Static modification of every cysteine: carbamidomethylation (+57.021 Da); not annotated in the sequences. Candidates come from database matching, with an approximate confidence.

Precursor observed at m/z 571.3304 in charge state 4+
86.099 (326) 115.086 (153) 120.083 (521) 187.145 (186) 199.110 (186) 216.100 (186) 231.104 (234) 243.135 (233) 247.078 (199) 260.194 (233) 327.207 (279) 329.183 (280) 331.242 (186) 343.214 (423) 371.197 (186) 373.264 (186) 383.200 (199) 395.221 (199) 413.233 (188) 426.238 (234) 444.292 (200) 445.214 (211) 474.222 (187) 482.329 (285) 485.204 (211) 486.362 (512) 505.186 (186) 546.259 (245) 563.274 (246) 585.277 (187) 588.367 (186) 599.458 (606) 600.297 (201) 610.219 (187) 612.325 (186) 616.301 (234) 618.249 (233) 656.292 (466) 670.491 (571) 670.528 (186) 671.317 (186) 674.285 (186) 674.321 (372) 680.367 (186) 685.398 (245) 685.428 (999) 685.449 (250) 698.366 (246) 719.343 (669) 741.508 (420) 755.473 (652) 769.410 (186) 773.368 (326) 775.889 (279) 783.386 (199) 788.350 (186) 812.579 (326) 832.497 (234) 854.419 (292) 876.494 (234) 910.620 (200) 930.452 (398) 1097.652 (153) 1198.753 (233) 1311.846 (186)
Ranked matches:
* AASQSTQVPTITEGVAAALLLLK 0.90
PTMs: none; Chemical formula: C101H176N26O33; Theoretical neutral mass: 2281.2893 Da; Precursor error: +1.4 ppm; Intensity explained: 35%; Backbone bonds with an ion: 12 of 22; Protein's organism: Homo sapiens; Neutral mass: 2281.292 Da; Order not shown by the fragments: A1-S5, P9-T10, T12-V15, L22-K23
Peak annotations: 86.10 is L/I immonium, 115.09 is a2, 187.15 is y3++, 260.19 is y2, 327.21 is int(AAAL), 329.18 is int(TQV), 426.24 is int(TQVP), 445.21 is b5, 486.36 is y4, 546.26 is b6, 599.46 is y5, 656.29 is b7-H2O, 670.49 is y6, 674.32 is b7, 755.47 is y15++, 773.37 is b8, 812.58 is y8, 1198.75 is y12, 1311.85 is y13

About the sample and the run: The biological material was derived from Homo sapiens. Sample details: material: induced pluripotent stem cells; strain: 32R1-P32. Digested with trypsin. Spectra were acquired on TripleTOF 5600.